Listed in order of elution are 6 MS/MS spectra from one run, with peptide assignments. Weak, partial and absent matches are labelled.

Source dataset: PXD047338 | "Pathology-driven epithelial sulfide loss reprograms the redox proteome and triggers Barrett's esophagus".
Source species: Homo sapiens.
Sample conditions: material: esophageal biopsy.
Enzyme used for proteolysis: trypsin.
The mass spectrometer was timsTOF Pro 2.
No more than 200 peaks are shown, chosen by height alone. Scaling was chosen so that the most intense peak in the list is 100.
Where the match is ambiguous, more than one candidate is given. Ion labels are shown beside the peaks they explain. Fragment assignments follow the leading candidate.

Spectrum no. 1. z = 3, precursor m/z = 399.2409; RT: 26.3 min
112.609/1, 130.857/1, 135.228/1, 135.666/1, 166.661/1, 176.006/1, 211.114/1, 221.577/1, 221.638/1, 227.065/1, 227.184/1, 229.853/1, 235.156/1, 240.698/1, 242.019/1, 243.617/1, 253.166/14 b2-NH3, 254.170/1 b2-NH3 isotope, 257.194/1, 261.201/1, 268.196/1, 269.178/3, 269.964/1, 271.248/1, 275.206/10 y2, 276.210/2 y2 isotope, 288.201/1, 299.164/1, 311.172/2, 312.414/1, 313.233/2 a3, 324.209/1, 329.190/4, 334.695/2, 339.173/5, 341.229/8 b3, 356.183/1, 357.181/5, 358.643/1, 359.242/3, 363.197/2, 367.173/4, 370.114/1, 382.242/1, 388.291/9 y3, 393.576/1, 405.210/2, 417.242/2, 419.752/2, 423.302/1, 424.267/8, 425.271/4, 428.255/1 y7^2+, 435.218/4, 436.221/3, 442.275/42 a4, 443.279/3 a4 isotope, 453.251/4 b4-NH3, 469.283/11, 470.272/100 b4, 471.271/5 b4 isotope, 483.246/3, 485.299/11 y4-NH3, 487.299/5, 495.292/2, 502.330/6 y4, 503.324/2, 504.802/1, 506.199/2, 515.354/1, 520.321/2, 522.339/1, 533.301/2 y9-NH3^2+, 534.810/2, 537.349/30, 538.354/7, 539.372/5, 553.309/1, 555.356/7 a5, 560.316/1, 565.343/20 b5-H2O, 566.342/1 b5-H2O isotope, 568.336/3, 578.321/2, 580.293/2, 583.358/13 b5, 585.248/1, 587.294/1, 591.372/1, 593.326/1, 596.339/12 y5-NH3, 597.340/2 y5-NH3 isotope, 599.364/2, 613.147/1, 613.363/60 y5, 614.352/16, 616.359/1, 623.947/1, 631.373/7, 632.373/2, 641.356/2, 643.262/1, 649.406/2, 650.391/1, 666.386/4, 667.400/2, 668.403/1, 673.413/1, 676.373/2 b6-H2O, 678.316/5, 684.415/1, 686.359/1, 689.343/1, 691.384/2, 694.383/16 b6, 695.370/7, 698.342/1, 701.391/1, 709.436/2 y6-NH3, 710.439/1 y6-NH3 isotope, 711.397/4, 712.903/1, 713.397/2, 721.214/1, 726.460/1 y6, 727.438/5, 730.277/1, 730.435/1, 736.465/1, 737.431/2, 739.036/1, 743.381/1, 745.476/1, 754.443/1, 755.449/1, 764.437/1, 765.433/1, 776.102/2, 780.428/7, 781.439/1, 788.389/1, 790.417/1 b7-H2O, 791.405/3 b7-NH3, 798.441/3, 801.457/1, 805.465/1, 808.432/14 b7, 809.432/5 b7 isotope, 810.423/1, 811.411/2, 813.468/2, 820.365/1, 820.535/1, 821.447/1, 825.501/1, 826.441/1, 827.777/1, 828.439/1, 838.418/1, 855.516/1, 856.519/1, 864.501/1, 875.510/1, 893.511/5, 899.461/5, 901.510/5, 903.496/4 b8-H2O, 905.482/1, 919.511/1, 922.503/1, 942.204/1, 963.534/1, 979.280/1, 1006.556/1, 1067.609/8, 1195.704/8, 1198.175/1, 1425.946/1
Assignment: LRAEIE[-18.0106]NIKK - fairly confident
Precursor mass error: -6.3 ppm

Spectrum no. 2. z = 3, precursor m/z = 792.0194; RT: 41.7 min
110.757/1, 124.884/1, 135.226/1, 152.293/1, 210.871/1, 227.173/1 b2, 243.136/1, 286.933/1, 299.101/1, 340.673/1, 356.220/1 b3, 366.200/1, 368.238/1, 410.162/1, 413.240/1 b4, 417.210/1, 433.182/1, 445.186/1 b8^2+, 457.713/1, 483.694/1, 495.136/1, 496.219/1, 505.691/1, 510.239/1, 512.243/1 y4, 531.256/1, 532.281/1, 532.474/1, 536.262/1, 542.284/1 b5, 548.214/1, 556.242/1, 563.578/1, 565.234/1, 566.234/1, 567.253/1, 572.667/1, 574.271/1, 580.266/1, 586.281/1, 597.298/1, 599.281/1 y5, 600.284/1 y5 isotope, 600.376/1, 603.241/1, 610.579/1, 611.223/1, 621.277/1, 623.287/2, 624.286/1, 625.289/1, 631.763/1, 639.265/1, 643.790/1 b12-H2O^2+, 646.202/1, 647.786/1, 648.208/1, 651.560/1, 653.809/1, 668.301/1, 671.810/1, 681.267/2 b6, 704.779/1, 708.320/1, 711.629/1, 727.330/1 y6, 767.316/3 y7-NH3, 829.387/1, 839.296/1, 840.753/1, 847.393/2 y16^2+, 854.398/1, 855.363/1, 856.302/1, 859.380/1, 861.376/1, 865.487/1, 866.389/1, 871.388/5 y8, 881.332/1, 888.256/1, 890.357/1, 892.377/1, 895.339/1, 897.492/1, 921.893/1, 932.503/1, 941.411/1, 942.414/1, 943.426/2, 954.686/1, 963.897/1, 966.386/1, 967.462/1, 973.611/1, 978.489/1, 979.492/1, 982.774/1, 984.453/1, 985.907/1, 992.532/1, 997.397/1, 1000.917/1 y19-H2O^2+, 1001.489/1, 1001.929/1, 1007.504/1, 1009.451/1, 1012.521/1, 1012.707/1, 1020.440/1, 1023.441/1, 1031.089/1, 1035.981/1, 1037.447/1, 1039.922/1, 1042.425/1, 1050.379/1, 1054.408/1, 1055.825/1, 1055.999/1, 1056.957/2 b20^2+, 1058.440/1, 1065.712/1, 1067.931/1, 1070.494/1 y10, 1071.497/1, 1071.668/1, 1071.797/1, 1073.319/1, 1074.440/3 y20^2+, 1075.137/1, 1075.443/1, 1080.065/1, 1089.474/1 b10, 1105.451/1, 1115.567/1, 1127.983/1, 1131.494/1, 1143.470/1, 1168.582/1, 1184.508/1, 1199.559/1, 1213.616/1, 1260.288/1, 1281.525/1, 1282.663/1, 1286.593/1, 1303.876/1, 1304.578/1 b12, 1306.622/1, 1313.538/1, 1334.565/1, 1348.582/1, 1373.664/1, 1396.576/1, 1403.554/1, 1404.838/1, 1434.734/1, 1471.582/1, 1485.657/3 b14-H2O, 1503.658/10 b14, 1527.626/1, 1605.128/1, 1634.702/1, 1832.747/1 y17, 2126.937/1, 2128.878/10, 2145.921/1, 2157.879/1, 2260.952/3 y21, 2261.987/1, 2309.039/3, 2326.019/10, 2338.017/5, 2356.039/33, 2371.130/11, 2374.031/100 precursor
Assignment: LLEGEDAHLSSQQASGQSYSSR + an aluminium ion in place of three protons (+23.958 Da) (site open) - tentative

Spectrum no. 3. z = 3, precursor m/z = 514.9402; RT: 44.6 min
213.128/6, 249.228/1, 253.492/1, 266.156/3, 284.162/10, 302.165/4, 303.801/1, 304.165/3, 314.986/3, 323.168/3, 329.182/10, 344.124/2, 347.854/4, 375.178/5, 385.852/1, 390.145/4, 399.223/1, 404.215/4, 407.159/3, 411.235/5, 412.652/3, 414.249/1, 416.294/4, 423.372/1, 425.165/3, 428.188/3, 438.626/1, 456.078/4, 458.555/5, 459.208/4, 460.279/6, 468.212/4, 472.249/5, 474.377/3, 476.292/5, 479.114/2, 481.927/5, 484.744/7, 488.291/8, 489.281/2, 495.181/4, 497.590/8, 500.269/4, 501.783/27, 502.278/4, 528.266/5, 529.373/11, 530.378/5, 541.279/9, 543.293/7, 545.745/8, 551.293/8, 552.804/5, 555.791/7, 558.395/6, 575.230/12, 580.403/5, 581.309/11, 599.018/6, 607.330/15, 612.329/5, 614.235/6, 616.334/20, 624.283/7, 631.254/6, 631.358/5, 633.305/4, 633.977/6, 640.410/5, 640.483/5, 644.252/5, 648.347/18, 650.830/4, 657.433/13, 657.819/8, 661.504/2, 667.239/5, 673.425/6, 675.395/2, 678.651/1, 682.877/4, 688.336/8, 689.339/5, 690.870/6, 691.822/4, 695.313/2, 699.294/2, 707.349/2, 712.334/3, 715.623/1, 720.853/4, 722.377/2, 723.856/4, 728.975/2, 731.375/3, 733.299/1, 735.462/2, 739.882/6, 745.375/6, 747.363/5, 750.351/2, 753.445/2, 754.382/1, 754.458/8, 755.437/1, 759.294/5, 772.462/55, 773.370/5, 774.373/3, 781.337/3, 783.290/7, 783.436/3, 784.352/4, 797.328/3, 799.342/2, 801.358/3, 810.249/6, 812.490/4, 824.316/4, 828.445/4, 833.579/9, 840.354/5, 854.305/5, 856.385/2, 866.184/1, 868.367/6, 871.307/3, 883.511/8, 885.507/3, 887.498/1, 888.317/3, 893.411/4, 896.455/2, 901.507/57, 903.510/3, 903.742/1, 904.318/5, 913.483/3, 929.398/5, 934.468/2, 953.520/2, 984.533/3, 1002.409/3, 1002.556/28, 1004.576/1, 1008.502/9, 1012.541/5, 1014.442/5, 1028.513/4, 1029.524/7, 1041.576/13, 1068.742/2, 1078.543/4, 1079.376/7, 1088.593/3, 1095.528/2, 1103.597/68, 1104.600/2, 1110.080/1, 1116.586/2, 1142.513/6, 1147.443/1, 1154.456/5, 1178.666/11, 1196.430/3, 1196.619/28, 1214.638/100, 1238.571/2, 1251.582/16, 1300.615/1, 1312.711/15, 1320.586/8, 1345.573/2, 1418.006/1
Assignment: not identified

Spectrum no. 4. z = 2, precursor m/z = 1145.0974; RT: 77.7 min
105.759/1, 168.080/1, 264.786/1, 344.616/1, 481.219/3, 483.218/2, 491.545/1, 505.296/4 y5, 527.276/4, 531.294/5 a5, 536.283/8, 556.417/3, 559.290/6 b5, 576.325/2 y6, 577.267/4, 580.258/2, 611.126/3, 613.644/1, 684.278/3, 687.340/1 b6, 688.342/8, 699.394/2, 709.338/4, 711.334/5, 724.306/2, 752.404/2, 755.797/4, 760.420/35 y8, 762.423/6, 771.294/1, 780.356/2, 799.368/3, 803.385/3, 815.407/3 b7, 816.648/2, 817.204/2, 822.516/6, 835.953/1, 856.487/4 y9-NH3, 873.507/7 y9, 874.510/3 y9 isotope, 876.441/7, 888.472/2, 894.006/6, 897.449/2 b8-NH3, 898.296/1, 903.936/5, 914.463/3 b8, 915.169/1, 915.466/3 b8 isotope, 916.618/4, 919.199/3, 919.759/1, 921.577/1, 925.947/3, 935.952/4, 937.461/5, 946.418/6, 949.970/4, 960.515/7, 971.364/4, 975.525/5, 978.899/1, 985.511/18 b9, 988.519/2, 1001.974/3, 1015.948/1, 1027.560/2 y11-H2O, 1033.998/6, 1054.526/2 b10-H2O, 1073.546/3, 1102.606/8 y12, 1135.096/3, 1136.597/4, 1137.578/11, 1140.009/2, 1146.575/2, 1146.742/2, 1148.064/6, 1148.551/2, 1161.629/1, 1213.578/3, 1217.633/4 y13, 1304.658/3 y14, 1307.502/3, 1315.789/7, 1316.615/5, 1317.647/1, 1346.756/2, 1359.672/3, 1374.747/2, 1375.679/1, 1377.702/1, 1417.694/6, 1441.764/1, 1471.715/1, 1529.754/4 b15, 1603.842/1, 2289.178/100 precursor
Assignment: AVQLM[+15.9949]QQVASN[+0.9840]GATLPSALSASK - fairly confident
Precursor mass error: +5.3 ppm

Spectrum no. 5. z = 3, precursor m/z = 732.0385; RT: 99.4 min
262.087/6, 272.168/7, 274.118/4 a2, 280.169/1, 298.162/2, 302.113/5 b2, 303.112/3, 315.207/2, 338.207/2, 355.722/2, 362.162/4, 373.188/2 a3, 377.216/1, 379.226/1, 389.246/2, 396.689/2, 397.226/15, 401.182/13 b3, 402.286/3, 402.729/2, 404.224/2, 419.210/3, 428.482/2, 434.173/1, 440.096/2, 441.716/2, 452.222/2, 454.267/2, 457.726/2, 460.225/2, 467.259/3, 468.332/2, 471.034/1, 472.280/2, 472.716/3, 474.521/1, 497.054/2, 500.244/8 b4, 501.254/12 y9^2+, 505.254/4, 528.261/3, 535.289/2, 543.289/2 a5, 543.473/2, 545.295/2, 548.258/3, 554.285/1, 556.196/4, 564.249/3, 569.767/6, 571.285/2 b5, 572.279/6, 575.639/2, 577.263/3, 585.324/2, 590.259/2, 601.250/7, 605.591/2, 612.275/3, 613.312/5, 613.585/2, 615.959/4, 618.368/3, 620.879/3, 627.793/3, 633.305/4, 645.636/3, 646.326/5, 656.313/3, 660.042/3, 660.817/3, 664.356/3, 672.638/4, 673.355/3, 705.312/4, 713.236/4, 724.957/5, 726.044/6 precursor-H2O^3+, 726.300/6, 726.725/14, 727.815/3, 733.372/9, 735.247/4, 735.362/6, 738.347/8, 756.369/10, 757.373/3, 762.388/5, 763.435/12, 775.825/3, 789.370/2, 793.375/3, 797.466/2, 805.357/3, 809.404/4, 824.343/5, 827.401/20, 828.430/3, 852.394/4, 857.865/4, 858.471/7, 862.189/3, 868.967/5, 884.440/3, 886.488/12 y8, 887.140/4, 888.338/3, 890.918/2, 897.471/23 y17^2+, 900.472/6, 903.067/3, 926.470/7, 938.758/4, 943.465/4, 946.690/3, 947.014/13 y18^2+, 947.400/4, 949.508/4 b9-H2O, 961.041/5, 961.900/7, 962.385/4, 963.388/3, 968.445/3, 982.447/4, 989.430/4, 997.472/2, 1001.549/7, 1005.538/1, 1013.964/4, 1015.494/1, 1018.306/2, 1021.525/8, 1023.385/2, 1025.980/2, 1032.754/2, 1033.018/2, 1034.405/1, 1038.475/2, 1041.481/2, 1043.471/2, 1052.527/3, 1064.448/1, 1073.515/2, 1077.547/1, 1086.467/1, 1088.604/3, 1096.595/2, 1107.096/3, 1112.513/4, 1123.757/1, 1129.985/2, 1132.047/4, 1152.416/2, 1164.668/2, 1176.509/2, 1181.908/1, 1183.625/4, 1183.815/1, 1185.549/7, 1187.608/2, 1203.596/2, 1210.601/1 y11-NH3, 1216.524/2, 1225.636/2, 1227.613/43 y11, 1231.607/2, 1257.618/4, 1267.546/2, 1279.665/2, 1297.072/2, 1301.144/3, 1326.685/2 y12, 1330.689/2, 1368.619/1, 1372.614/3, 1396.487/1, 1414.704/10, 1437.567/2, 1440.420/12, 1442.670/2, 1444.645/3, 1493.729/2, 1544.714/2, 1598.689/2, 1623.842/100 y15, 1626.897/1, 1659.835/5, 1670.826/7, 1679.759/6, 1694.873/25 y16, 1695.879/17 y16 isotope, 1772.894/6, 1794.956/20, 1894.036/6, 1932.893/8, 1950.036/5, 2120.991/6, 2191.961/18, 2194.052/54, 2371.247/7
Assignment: DWVVAPISVPEN[+0.9840]GKGPFPQR - tentative

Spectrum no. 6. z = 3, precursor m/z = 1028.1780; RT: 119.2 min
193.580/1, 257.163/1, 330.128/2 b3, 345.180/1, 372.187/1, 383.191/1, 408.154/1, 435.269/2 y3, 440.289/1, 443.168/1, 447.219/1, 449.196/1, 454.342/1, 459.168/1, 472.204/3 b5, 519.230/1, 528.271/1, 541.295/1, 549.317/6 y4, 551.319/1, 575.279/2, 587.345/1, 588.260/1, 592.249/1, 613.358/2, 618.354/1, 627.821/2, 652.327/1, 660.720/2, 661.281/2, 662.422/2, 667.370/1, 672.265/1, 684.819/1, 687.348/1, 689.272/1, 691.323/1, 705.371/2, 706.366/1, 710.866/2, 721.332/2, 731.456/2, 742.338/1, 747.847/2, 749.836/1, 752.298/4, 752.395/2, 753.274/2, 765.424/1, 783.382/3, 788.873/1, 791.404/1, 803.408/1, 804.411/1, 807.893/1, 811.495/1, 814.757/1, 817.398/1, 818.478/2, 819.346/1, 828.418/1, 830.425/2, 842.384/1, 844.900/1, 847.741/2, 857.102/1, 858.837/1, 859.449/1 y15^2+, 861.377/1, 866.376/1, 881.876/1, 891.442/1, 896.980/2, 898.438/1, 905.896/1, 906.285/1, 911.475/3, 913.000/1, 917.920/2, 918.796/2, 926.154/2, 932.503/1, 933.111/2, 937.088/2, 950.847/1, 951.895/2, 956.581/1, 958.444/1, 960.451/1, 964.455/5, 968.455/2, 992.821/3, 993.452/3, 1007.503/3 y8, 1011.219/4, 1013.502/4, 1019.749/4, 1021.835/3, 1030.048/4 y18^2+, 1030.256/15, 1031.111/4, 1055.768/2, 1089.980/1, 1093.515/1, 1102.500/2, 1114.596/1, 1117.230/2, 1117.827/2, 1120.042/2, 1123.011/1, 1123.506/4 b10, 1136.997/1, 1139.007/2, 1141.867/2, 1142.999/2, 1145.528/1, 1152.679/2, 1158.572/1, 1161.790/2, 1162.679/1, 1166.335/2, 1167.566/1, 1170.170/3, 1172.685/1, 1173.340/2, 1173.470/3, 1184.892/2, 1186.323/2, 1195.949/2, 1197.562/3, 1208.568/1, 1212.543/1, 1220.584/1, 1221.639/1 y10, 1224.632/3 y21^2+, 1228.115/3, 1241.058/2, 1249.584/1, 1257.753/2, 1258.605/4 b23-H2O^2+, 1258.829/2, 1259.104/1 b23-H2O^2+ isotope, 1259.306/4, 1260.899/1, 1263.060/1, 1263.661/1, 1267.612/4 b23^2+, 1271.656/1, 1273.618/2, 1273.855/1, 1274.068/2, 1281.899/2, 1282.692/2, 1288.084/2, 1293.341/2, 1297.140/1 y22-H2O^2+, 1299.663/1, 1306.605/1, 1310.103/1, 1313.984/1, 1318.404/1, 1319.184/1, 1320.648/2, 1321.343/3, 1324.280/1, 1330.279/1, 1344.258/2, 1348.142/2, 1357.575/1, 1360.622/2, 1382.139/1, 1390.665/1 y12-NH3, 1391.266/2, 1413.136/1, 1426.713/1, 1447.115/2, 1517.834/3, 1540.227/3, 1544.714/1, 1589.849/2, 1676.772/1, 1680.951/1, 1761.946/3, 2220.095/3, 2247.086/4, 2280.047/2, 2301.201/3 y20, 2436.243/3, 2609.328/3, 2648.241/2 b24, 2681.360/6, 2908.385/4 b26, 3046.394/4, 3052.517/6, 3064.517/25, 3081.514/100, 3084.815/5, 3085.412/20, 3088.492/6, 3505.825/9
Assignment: DVDAAYM[+15.9949]NKVELQ[-17.0265]AKADTLTDEINFLR - doubtful